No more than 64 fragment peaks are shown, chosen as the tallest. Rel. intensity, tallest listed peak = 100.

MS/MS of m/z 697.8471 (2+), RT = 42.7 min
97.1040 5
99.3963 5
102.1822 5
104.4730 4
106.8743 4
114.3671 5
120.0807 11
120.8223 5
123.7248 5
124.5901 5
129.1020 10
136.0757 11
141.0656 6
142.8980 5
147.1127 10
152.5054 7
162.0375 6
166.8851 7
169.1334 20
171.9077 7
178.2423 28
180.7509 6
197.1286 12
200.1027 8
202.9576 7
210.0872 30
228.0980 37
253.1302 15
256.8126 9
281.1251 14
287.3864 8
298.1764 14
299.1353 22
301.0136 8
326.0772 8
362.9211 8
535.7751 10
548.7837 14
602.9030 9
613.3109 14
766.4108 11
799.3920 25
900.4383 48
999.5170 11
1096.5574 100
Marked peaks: 613.3109 is y4 | 799.3920 is y5 +W | 900.4383 is y6 +T | 999.5170 is y7 +V | 1096.5574 is y8 +P | 548.7837 is y8 2+ | 141.0656 is b2 +(+26)-GG | 228.0980 is b3 +S | 299.1353 is b4 +A | 210.0872 is b3-H2O | 281.1251 is b4-H2O | 200.1027 is a3 | 169.1334 is int. PV-CO | 197.1286 is int. PV | 298.1764 is int. PVT | 120.0807 is imm(F) | 136.0757 is imm(Y)
Peptide: (+26)-GGSAPVTWYQFR
Match confidence: very likely
Calculated monoisotopic mass: 1393.6779 Da
Matched intensity: 64%
Observed mass: 1393.680 Da
Order taken from the database: G1-G2, Y9-R12

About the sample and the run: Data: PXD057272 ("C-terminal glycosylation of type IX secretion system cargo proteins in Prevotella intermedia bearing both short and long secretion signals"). Species sampled: Prevotella intermedia ATCC 25611 = DSM 20706. Conditions of this sample: strain: ATCC 25611; medium: brain-heart infusion and tryptic soy broth with hemin, vitamin K and cysteine; time: 24 h growth. The digestion used trypsin. The experiment used Orbitrap Fusion Lumos as its mass spectrometer.